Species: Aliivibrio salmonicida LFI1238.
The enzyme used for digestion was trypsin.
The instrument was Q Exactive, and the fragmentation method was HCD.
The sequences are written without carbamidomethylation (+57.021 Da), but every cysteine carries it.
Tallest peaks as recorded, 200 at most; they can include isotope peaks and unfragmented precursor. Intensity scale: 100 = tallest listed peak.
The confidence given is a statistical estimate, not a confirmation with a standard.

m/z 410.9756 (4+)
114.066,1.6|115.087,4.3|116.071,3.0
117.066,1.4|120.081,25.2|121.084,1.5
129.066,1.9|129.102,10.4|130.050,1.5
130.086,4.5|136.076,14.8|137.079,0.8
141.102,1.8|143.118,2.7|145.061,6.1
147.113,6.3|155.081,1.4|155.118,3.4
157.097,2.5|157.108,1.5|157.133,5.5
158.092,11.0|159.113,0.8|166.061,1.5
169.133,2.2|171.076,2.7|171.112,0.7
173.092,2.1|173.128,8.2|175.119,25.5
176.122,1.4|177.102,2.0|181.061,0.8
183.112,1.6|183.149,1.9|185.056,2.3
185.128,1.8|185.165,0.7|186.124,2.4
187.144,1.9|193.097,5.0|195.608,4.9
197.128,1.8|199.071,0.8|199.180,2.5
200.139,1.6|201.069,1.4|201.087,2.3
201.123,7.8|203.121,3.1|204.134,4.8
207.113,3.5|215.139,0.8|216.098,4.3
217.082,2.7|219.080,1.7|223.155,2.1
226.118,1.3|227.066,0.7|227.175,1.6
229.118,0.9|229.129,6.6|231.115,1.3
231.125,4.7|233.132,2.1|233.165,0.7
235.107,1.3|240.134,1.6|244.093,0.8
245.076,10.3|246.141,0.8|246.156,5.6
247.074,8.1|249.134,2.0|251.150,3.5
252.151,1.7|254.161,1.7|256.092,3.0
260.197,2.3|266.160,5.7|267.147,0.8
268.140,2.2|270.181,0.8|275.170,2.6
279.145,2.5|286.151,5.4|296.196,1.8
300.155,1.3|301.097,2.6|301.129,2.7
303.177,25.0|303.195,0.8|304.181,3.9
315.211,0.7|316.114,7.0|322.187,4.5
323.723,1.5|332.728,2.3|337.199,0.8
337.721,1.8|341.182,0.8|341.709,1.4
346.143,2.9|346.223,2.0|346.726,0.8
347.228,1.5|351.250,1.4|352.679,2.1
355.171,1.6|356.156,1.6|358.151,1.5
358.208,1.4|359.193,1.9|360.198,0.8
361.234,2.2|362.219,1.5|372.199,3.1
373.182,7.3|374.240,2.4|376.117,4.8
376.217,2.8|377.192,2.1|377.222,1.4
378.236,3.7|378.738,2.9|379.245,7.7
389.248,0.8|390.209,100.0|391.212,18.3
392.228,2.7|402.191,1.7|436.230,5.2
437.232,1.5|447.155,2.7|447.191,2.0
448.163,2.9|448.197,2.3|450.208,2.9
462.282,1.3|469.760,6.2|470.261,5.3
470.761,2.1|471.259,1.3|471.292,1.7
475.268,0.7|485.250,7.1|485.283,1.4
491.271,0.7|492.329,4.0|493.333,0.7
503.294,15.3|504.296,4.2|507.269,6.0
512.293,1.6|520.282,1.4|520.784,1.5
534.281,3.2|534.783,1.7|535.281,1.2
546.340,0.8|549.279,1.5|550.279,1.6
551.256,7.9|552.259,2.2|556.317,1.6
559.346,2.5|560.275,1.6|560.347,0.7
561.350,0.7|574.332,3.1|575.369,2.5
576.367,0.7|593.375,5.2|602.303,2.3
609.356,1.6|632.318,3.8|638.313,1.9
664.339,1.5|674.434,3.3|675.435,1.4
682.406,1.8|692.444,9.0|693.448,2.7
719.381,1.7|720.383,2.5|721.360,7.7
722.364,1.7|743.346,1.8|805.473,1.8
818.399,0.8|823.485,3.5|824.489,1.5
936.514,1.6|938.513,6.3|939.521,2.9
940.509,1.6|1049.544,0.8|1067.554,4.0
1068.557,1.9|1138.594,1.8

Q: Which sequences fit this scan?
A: KHILTVMDEAISGAR, high

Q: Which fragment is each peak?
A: 117.066 SG-CO internal, 129.066 GA internal, 145.061 SG internal, 157.108 y(1)-H2O, 157.133 AI-CO internal, 158.092 y(1)-NH3, 173.092 EA-CO internal, 173.128 TV-CO internal, 175.119 y(1), 176.122 y(1) isotope, 183.112 TV-H2O internal, 185.128 AI internal, 187.144 LT-CO internal, 195.608 y(4)²⁺, 197.128 LT-H2O internal, 199.180 IL-CO internal, 201.087 EA internal, 201.123 TV internal, 203.121 VM-CO internal, 215.139 LT internal, 216.098 SGA internal, 217.082 DE-CO internal, 219.080 MD-CO internal, 223.155 HI-CO internal, 227.066 DE-H2O internal, 227.175 IL internal, 229.129 y(2)-NH3, 231.115 VM internal, 245.076 DE internal, 246.156 y(2), 247.074 MD internal, 249.134 b(2)-NH3, 251.150 HI internal, 266.160 b(2), 286.151 y(3)-NH3, 303.177 y(3), 304.181 y(3) isotope, 316.114 DEA internal, 337.721 b(6)-H2O²⁺, 346.143 VMD internal, 351.250 a(3), 361.234 b(3)-H2O, 362.219 b(3)-NH3, 372.199 y(4)-H2O, 373.182 y(4)-NH3, 376.117 MDE internal, 379.245 b(3), 390.209 y(4), 391.212 y(4) isotope, 447.155 MDEA internal, 447.191 TVMD internal, 469.760 b(8)²⁺, 470.261 b(8)²⁺ isotope, 470.761 b(8)²⁺ 2nd isotope, 471.259 b(8)²⁺ 3rd isotope, 485.283 y(5)-H2O, 492.329 b(4), 493.333 b(4) isotope, 503.294 y(5), 504.296 y(5) isotope, 534.281 b(9)²⁺, 534.783 b(9)²⁺ isotope, 535.281 b(9)²⁺ 2nd isotope, 556.317 y(6)-H2O, 574.332 y(6), 575.369 b(5)-H2O, 593.375 b(5), 674.434 b(6)-H2O, 675.435 b(6)-H2O isotope, 692.444 b(6), 693.448 b(6) isotope, 805.473 b(7)-H2O, 818.399 y(8), 823.485 b(7), 824.489 b(7) isotope, 938.513 b(8), 939.521 b(8) isotope, 1049.544 b(9)-H2O, 1067.554 b(9), 1068.557 b(9) isotope, 1138.594 b(10)

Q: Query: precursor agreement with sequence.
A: The calculated m/z comes out at 410.9752, for an error of +1.0 ppm.